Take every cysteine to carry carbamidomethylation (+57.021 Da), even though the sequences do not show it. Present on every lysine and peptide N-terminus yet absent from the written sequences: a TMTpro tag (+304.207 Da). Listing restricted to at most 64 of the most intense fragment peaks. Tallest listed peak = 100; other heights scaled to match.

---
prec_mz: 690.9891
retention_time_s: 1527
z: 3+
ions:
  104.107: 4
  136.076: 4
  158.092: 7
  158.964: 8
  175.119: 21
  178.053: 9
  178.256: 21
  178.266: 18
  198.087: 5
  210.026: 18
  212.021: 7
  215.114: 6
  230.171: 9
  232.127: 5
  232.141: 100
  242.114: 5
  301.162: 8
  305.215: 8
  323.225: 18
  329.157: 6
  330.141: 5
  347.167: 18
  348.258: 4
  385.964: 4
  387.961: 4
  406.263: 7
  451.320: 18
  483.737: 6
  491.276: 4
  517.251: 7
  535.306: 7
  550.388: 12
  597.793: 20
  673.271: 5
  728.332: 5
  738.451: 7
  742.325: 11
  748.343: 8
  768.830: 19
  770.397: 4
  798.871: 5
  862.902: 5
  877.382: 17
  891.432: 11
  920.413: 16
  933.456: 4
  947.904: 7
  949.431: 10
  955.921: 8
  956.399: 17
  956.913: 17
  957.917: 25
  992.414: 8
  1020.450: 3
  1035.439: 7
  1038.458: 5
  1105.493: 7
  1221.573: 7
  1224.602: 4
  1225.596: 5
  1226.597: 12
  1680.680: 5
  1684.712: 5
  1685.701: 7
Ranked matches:
1. TECRDIDECLQN(+0.98)GR (0.99)
Mods: deamidation on N12
Elemental formula: C75[13C]7H136N24[15N]2O32S2
Calculated monoisotopic mass: 2069.9431 Da
Intensity explained: 47%
Bond coverage: 11 of 13
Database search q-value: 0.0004
Source protein: Fibrillin-1 (Fbn1, Q61554)
Position in protein: 528-541
Taxon: Mus musculus
Precursor neutral mass: 2069.945 Da
What each peak is: 158.092 [y1-NH3], 175.119 [y1], 215.114 [y2-NH3], 232.141 [y2], 305.215 [tag ion], 329.157 [y3-H2O], 330.141 [y3-NH3], 347.167 [y3], 406.263 [b1], 483.737 [b5++], 535.306 [b2], 597.793 [b7++], 742.325 [b9++], 748.343 [y6], 768.830 [y12++], 798.871 [b10++], 862.902 [b11++], 877.382 [y7], 920.413 [b12++], 949.431 [b5-NH3], 992.414 [y8], 1105.493 [y9]

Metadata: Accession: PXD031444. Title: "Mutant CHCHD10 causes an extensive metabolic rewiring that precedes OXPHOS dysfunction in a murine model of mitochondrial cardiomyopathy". The sample was obtained from Mus musculus. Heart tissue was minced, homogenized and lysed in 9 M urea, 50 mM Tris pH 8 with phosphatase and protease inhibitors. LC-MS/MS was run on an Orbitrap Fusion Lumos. Sample conditions: material: heart. Proteolysis: trypsin. The measurements used Orbitrap Fusion Lumos as the mass spectrometer and HCD for fragmentation.